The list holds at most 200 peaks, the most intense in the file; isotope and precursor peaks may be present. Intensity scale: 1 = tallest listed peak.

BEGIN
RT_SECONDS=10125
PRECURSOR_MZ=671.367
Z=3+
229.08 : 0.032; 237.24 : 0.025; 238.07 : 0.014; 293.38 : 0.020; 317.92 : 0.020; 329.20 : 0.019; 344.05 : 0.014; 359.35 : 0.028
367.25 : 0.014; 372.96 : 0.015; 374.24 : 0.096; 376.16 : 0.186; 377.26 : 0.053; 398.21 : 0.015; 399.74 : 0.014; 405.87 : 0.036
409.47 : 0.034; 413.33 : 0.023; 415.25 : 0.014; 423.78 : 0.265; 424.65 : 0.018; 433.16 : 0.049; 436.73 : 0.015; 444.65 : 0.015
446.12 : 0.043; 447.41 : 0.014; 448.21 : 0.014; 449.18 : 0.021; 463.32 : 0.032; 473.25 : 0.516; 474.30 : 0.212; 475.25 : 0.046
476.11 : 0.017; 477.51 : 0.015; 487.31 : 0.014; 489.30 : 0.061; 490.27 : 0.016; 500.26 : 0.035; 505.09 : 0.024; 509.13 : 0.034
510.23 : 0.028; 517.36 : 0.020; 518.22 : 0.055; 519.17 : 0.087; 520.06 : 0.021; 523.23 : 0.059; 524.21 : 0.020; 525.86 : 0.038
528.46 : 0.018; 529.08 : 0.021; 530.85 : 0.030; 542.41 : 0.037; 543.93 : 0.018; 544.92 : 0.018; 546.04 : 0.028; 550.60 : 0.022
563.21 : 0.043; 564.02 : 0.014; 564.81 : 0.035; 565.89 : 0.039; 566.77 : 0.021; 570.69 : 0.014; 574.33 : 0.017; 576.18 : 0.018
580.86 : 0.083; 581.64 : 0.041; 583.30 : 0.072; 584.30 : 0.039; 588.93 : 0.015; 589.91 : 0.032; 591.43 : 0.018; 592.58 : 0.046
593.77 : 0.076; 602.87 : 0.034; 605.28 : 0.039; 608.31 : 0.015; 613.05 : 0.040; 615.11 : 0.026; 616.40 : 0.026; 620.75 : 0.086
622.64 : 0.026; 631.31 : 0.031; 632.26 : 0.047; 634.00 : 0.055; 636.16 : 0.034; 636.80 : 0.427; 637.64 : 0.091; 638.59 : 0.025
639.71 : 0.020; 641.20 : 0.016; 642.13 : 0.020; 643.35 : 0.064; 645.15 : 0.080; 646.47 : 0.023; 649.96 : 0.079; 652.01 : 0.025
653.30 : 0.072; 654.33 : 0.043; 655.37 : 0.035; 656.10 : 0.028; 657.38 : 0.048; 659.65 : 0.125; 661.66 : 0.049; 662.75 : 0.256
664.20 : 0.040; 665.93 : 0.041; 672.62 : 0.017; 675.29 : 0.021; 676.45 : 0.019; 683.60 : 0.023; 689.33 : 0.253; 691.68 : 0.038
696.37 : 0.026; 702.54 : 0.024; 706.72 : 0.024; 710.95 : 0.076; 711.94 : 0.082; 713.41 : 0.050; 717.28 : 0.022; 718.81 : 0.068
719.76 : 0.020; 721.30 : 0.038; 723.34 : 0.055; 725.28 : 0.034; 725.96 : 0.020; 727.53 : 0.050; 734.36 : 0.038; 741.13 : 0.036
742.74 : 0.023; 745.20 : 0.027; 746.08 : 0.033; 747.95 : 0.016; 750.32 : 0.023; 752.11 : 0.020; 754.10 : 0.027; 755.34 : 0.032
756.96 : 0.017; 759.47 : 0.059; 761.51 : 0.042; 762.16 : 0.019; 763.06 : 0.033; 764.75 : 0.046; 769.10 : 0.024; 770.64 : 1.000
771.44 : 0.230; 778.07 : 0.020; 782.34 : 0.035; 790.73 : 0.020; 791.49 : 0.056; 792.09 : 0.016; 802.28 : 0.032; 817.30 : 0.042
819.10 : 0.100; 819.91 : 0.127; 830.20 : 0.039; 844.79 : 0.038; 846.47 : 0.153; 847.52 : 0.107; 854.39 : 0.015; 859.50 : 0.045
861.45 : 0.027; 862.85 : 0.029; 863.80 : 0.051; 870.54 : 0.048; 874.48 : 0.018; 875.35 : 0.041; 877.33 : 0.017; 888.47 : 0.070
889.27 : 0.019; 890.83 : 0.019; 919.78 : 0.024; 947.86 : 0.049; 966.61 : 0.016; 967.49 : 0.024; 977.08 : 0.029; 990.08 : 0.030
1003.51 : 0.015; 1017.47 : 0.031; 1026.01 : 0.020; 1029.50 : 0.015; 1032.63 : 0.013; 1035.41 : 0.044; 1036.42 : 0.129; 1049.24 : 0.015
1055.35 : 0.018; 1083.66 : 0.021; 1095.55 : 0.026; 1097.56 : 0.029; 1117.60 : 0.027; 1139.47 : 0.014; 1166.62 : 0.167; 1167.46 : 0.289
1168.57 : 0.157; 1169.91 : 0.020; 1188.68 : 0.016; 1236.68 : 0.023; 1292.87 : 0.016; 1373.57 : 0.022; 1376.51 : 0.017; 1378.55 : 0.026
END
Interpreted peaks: 376.16 (y1), 473.25 (y2), 846.47 (y5), 423.78 (y5²⁺), 888.47 (b6), 1035.41 (b7), 1166.62 (b8), 689.33 (b10²⁺), 770.64 (b11²⁺), 819.10 (b12²⁺), 377.26 (y1 M+1), 474.30 (y2 M+1), 847.52 (y5 M+1), 889.27 (b6 M+1)
Candidate peptides:
1) [TMT6plex]-TLDDDVFMPLYPK[TMT6plex]: secure
PTMs: a TMT 6/10/11-plex tag on the N-terminus and a TMT 6/10/11-plex tag on K13 | Formula: C88[13C]8H148N16[15N]2O26S | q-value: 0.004 | Protein's organism: Homo sapiens | Observed mass: 2011.079 Da

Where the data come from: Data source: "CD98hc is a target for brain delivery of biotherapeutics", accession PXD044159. The sample analysed here came from Homo sapiens. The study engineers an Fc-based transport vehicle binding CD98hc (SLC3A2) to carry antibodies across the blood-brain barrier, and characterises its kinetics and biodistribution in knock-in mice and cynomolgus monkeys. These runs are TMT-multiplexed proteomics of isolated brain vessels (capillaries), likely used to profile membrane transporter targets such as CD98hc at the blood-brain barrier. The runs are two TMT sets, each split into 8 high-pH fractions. The proteins were cleaved with trypsin. Instrument and fragmentation method: Orbitrap Fusion, CID. Fragment masses are of low resolution, good to about 0.5 m/z.